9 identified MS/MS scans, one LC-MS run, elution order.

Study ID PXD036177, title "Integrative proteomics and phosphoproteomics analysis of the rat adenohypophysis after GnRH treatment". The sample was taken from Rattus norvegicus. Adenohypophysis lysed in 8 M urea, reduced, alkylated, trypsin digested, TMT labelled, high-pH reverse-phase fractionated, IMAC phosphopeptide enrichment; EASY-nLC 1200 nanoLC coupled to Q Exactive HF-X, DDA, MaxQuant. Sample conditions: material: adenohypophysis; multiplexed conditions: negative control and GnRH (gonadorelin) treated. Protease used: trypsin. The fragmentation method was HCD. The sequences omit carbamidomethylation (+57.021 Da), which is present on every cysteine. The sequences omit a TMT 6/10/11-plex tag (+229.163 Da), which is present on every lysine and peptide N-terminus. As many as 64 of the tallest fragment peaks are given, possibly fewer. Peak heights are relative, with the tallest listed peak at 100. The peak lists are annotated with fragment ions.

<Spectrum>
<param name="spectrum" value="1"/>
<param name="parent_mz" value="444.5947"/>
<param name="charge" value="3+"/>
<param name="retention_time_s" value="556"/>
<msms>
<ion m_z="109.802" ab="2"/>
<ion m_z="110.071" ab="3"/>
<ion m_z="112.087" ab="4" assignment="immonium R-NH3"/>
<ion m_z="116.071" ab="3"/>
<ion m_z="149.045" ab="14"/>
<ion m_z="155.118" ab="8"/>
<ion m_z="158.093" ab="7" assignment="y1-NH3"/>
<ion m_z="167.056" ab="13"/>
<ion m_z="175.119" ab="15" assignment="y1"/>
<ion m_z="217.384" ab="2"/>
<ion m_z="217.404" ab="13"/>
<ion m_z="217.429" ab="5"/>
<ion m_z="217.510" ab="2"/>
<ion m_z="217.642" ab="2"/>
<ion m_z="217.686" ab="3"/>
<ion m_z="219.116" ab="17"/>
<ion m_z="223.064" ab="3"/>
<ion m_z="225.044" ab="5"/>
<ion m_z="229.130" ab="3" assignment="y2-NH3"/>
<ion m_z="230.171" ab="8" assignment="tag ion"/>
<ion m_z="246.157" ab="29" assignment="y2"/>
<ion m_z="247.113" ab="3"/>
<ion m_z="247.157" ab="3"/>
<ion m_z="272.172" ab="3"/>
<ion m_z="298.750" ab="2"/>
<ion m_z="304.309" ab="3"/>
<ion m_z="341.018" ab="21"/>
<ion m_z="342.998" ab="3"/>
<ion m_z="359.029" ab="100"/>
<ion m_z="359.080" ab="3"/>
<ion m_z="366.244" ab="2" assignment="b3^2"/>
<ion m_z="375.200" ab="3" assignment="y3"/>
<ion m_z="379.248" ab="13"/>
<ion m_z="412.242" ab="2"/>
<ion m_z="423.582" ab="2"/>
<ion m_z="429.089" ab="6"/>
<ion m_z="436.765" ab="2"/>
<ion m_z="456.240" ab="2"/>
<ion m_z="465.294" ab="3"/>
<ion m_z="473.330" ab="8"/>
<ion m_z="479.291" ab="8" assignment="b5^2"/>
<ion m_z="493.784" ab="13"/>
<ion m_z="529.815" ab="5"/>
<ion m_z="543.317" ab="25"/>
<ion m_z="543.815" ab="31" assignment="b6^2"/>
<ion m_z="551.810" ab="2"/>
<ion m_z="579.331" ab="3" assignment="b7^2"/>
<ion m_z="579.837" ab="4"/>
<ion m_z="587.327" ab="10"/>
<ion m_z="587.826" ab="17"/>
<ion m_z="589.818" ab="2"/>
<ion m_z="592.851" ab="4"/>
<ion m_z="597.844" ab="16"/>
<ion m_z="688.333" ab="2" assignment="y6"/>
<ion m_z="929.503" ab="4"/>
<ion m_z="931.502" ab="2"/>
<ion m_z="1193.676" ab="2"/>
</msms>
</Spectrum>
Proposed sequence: GKSPEEAR
Match confidence: high, 95%
Molecular formula: C51[13C]8H100N14[15N]2O18
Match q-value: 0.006
Precursor neutral mass: 1330.762 Da
Order not shown by the fragments: G1-K2, P4-E5

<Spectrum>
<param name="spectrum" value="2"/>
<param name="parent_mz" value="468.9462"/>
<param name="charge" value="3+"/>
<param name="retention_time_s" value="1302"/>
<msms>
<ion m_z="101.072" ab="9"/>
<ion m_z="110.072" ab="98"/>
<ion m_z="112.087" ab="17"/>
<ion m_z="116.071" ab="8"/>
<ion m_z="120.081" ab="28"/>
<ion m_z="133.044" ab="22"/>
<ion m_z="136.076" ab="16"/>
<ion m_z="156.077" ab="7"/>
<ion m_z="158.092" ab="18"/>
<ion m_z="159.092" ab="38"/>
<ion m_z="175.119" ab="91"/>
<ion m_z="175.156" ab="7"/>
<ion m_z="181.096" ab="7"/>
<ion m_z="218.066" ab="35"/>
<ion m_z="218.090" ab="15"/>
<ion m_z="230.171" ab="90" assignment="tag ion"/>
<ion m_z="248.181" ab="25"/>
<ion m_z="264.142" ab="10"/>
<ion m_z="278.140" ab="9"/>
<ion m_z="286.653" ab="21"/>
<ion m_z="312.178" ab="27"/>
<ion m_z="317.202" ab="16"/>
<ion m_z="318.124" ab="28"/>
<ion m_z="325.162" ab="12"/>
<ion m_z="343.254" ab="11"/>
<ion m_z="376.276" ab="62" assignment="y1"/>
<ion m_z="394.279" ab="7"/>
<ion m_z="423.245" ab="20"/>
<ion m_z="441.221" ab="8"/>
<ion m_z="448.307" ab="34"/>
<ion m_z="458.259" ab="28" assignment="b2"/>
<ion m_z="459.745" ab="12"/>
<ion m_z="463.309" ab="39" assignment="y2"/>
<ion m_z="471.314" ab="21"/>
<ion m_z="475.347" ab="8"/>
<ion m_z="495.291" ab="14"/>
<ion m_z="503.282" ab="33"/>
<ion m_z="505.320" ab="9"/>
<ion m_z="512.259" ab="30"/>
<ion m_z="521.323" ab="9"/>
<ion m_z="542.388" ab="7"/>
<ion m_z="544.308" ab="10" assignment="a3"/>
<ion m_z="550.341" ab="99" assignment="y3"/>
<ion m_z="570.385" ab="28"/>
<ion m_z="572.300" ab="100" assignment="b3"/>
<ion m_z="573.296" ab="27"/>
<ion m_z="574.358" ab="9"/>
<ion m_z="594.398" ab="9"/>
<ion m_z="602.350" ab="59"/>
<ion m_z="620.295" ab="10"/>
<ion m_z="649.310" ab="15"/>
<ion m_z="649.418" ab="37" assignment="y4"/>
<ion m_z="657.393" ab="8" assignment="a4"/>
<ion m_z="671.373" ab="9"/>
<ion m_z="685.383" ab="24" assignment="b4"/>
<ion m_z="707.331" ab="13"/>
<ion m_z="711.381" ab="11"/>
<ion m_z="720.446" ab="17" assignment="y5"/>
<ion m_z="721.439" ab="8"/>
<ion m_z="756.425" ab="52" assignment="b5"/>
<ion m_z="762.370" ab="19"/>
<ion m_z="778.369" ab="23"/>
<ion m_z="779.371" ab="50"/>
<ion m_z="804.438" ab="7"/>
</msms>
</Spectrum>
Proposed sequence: NNNLAVSSK
Match confidence: very high, 99%
Molecular formula: C54[13C]8H107N15[15N]2O19
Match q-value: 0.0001
Precursor neutral mass: 1403.817 Da
Order not shown by the fragments: N1-N2

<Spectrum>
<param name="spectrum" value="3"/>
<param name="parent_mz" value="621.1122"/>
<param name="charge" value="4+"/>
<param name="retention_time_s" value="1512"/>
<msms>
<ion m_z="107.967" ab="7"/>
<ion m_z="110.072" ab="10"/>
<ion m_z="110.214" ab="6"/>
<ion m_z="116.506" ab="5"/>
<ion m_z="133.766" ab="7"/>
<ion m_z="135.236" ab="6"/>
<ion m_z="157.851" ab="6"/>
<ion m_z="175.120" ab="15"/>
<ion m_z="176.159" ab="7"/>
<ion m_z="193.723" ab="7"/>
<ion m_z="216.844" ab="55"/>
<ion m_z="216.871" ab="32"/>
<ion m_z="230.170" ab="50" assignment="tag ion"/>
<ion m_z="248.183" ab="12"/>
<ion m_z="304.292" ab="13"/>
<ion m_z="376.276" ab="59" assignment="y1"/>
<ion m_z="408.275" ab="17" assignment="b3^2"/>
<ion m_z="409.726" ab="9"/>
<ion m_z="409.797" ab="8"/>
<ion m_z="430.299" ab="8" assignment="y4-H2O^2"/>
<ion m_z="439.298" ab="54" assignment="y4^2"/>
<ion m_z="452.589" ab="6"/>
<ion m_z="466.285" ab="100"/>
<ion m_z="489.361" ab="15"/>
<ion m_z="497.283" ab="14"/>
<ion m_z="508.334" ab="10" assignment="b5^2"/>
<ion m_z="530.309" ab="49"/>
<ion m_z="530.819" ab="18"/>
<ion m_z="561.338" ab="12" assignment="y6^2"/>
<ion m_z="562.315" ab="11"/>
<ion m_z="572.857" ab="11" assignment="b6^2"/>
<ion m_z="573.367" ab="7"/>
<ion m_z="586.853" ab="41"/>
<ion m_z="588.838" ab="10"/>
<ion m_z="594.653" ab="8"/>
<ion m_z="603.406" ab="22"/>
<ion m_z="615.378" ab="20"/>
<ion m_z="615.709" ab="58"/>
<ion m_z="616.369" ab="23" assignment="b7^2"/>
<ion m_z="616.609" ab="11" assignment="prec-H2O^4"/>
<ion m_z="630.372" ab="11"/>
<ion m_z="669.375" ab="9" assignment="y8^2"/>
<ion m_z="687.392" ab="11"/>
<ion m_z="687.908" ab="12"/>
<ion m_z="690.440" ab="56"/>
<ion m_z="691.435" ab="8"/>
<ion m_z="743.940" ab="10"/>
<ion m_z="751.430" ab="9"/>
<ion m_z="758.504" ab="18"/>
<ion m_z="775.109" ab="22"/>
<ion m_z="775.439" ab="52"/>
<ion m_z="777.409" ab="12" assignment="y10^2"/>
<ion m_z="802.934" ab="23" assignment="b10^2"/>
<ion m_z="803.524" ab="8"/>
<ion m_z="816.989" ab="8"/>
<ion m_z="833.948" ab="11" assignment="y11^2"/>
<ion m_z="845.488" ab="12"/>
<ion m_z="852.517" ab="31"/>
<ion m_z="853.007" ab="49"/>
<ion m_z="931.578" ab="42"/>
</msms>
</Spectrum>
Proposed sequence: KVELSESEEDKGSK
Match confidence: very high, 99%
Molecular formula: C96[13C]16H189N21[15N]4O36
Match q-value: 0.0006
Precursor neutral mass: 2480.420 Da
Order not shown by the fragments: K1-E3, E9-D10, K11-S13
Probable co-eluting peptide: KTQDQISNIK, 3+, precursor 621.38. Ions: y2 489.361 | y3 603.406 | y4 690.440 | y5 803.524 | y6 931.578

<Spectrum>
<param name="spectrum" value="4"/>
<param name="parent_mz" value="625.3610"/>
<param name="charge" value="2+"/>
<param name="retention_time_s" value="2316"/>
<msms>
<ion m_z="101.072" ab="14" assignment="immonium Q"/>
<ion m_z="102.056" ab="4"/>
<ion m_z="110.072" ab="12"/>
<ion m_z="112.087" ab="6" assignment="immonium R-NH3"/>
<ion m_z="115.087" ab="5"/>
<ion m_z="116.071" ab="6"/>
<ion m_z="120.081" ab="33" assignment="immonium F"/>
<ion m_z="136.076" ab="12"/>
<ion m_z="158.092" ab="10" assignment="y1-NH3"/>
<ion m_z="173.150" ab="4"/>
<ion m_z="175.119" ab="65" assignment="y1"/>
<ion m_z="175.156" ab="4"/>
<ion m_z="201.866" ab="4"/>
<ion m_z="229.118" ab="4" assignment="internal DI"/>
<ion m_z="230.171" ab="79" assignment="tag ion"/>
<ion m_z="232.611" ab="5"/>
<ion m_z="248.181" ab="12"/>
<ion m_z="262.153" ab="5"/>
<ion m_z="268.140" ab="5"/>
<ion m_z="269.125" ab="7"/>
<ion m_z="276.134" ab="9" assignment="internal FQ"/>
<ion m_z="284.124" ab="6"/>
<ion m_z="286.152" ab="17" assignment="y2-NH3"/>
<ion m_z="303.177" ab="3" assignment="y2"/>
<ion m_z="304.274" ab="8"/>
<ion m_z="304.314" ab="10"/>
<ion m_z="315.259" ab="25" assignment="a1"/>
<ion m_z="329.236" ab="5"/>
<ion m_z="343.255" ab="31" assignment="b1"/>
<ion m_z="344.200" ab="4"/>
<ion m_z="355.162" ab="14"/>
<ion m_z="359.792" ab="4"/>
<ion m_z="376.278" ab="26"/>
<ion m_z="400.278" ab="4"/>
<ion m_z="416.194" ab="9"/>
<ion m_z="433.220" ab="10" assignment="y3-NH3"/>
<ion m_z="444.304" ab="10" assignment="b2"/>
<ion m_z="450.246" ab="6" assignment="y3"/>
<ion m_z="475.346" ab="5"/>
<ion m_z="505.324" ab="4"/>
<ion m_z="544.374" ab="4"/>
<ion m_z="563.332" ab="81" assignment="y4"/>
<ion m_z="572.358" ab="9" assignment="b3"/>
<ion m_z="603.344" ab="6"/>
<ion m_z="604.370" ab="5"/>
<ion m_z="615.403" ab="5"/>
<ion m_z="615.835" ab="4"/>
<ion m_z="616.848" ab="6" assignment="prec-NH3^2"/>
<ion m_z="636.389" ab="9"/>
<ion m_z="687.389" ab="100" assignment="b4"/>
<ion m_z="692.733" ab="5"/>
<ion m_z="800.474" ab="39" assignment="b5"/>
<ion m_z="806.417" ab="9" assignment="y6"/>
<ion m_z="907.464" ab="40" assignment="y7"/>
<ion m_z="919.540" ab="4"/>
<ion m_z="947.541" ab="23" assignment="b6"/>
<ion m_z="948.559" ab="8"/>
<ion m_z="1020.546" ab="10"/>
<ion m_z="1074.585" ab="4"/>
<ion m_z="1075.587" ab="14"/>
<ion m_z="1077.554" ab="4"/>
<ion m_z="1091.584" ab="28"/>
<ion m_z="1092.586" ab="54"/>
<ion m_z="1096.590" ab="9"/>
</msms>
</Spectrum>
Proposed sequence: ITQDIFQR
Match confidence: very high, 99%
Molecular formula: C53[13C]4H93N14[15N]O16
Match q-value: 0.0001
Precursor neutral mass: 1248.707 Da
Order not shown by the fragments: none

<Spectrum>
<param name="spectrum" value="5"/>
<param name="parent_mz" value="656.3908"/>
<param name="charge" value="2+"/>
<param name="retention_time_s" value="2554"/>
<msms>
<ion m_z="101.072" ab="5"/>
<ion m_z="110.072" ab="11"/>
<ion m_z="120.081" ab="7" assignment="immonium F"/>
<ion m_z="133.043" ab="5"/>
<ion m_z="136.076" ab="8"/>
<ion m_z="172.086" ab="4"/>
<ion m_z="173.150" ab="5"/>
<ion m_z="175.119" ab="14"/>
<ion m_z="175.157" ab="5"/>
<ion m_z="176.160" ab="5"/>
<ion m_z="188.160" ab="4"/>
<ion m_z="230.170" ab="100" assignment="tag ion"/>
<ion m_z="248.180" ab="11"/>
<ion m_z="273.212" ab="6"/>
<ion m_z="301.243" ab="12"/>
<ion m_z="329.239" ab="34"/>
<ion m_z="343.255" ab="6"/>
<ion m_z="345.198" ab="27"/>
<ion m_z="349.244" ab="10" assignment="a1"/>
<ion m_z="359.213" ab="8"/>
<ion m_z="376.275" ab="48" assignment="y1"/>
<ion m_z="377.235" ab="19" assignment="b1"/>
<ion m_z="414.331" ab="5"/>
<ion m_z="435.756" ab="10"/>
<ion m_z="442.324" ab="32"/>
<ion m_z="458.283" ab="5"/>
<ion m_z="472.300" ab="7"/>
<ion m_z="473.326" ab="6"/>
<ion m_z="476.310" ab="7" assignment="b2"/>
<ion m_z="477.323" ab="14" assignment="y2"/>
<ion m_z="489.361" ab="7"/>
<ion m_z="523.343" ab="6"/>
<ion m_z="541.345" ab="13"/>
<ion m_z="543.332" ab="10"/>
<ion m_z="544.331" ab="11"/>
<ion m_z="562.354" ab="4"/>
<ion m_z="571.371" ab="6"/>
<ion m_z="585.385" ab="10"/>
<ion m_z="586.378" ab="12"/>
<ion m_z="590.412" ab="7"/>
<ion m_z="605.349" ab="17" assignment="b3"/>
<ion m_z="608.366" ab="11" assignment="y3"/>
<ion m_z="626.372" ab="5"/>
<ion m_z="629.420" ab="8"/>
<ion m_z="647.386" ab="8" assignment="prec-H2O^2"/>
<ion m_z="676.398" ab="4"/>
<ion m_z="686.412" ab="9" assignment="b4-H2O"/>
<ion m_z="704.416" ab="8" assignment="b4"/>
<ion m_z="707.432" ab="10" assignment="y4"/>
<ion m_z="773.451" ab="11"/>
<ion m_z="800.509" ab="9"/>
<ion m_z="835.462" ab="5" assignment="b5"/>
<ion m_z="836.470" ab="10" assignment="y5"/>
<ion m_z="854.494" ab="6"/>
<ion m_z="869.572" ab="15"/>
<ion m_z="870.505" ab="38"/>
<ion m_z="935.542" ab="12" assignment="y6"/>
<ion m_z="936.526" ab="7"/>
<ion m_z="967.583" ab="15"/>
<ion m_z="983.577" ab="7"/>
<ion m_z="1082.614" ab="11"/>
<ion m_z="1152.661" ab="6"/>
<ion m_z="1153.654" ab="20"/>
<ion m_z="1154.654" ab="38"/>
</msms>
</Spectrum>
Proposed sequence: FVEVMTK
Match confidence: very high, 99%
Molecular formula: C55[13C]8H104N10[15N]2O15S
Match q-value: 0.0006
Precursor neutral mass: 1310.767 Da
Order not shown by the fragments: none

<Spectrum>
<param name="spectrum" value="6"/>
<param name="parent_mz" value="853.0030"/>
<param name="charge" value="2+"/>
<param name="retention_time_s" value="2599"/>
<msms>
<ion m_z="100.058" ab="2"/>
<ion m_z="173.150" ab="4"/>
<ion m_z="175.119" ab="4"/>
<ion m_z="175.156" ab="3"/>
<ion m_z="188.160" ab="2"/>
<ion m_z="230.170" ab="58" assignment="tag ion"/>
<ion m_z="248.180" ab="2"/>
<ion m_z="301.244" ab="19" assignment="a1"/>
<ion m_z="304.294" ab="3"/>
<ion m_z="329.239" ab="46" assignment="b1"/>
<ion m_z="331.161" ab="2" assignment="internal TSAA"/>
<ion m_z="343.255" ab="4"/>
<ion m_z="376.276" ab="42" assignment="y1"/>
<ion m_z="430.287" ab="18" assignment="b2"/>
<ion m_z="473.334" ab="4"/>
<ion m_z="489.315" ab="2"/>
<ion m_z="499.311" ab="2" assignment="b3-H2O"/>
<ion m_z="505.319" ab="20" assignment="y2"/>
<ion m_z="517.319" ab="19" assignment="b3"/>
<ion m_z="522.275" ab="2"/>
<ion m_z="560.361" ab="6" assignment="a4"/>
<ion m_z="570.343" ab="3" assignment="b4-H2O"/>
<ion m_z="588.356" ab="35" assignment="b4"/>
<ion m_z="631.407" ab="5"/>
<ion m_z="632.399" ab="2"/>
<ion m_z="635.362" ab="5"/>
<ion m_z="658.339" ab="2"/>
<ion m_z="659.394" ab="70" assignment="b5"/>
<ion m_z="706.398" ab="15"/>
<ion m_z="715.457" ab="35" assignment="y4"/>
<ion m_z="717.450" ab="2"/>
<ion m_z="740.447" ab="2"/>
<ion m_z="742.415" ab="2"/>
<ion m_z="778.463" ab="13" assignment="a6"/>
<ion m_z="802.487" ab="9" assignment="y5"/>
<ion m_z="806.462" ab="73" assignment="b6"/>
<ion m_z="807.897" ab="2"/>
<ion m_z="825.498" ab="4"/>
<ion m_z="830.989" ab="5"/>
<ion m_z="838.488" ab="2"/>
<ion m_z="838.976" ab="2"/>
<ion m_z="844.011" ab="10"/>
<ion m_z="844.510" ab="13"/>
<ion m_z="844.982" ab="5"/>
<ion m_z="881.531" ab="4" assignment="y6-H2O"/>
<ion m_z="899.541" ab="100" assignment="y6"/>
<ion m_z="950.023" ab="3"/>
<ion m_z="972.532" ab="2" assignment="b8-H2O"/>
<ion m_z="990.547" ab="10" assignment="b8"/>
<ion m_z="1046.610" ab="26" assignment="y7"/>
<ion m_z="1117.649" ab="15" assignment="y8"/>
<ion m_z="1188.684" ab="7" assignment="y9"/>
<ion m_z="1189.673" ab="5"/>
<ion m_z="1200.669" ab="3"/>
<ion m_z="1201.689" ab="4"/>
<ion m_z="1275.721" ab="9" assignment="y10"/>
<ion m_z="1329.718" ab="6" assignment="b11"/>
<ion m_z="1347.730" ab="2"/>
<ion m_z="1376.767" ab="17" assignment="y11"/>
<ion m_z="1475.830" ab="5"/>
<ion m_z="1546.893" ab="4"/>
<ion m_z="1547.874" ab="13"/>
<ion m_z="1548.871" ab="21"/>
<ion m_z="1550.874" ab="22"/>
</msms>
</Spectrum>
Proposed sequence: VTSAAFPSPIEK
Match confidence: very high, 99%
Molecular formula: C73[13C]8H131N15[15N]2O22
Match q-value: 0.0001
Precursor neutral mass: 1703.991 Da
Order not shown by the fragments: P9-I10

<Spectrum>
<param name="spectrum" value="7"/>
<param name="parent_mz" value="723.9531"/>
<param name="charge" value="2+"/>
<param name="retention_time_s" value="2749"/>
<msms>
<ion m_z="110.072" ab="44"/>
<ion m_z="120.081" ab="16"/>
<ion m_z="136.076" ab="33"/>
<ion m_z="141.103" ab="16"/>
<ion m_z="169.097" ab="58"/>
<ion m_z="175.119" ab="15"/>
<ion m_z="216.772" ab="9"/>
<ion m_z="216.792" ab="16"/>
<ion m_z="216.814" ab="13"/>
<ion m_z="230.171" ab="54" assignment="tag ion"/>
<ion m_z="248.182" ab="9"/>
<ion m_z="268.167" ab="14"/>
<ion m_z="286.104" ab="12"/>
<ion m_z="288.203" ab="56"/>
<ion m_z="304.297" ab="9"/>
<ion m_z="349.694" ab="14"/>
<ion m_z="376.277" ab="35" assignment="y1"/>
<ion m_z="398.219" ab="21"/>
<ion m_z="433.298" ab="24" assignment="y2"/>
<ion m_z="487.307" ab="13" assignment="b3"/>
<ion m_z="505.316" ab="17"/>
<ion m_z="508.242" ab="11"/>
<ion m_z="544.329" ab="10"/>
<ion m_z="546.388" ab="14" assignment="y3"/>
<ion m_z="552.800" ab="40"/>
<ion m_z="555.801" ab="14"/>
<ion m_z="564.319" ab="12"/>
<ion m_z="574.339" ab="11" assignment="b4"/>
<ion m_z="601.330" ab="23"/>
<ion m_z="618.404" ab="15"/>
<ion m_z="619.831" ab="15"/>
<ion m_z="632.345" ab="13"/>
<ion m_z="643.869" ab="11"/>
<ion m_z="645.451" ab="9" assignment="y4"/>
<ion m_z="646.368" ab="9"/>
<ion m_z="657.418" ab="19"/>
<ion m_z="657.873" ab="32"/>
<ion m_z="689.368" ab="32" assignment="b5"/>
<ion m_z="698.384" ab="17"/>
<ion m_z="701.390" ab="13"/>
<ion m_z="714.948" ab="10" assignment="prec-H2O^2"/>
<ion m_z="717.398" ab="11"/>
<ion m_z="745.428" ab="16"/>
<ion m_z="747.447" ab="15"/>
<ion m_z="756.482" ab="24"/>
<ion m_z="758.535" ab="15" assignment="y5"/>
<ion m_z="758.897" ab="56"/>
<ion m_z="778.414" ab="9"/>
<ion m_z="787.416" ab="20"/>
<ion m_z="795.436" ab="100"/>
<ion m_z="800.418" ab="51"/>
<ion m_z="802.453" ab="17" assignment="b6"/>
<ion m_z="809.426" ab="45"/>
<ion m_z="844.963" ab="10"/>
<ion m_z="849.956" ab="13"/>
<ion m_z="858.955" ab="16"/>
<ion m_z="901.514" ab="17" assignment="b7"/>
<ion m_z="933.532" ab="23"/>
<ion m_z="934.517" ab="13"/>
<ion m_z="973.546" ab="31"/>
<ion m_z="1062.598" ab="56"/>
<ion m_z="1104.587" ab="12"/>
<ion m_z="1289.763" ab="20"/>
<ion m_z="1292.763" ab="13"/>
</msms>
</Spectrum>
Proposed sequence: SGLSDIVLGK
Match confidence: high, 90%
Molecular formula: C59[13C]8H117N13[15N]2O19
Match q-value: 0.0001
Precursor neutral mass: 1445.892 Da
Order not shown by the fragments: S1-L3
Probable co-eluting peptide: SDSLILDHQWELEK, 3+, precursor 724.40. Ions: y2 505.316 | y3 618.404 | b4 632.345 | b5 745.428 | y4 747.447 | y5 933.532 | b7 973.546

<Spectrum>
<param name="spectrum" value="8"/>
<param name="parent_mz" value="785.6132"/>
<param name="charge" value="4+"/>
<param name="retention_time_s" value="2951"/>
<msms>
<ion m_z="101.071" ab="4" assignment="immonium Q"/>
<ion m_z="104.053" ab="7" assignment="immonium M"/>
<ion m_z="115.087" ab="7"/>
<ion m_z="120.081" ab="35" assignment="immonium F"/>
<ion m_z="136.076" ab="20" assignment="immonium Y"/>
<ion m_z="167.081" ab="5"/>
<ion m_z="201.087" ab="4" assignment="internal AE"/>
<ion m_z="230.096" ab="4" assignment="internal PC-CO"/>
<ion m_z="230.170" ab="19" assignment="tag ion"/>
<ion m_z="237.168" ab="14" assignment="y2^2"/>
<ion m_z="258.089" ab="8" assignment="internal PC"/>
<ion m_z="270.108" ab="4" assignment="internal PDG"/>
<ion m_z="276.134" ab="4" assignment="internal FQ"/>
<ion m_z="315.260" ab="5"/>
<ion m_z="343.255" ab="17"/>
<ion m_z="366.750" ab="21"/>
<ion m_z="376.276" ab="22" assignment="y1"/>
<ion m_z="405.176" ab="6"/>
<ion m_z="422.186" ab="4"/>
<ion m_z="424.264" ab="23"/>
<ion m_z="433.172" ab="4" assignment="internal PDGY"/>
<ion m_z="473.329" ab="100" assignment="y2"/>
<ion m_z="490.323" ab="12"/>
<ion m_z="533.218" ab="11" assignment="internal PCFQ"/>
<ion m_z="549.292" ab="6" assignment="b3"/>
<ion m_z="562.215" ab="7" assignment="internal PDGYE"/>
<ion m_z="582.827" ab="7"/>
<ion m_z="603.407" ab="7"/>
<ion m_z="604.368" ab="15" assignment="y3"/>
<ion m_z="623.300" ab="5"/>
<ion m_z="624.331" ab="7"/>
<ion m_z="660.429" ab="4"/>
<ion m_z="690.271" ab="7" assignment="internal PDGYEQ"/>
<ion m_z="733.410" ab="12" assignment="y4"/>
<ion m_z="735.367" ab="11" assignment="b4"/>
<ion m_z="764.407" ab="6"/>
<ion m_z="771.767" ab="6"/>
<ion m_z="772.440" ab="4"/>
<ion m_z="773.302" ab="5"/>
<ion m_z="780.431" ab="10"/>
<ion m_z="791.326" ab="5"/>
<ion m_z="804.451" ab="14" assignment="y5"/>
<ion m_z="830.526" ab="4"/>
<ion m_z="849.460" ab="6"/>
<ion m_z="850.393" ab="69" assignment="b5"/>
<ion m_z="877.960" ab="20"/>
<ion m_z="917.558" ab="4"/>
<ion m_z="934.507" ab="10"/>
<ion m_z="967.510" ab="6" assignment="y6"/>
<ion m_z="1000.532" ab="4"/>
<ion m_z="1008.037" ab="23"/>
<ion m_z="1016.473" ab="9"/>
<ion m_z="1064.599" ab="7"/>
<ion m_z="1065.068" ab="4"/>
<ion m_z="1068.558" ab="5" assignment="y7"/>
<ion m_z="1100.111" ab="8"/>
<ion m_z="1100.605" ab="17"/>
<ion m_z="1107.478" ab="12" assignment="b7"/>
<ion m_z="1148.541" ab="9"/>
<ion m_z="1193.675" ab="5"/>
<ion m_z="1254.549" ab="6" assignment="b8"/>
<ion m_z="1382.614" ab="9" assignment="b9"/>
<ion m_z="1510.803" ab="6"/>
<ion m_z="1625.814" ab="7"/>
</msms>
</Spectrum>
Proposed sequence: DFGWDPCFQPDGYEQTYAEMPK
Match confidence: very high, 99%
Molecular formula: C137[13C]8H201N29[15N]2O43S2
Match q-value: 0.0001
Precursor neutral mass: 3138.424 Da
Order not shown by the fragments: D1-G3, P6-C7, P10-Q15

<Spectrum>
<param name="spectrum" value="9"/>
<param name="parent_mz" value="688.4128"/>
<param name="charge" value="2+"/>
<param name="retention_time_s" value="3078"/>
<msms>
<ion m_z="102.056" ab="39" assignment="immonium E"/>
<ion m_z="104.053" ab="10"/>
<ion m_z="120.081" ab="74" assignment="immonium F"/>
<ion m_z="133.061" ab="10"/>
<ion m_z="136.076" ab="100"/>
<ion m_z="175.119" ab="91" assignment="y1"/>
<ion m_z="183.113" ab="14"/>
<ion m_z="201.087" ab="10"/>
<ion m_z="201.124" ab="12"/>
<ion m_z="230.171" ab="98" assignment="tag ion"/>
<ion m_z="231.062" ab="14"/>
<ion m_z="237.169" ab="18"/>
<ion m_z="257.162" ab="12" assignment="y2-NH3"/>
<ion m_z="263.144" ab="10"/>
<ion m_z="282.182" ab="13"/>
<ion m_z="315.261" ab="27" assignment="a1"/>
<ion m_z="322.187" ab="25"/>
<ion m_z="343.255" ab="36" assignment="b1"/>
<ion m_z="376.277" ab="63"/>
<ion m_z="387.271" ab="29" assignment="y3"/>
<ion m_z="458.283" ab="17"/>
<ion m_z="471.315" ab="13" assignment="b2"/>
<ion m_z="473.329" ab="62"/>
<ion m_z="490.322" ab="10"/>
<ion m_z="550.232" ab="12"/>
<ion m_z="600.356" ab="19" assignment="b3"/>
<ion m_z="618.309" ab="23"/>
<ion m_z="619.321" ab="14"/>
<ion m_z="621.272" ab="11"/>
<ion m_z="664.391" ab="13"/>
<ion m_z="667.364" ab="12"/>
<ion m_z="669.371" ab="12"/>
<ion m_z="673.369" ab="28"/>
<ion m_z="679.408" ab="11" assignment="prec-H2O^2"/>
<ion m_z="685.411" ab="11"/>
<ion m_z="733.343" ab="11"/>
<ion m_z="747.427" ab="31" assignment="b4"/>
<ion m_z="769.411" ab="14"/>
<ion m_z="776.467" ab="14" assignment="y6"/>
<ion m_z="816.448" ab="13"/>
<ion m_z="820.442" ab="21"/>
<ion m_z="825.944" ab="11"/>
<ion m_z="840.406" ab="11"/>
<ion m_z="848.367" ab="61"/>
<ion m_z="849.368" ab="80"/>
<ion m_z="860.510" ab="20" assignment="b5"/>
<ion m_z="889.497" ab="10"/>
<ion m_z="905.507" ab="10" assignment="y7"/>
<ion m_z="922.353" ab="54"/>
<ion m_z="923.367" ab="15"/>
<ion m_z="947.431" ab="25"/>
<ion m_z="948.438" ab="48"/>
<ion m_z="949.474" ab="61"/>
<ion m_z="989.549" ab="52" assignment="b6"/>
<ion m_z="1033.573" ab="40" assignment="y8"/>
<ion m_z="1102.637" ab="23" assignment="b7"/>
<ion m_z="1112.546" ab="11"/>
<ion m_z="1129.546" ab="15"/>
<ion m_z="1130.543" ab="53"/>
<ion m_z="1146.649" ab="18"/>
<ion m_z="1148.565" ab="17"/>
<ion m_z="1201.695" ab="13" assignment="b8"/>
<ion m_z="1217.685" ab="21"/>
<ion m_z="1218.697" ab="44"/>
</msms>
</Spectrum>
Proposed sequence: IQEFIELVR
Match confidence: very high, 99%
Molecular formula: C61[13C]4H107N14[15N]O17
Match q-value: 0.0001
Precursor neutral mass: 1374.811 Da
Order not shown by the fragments: none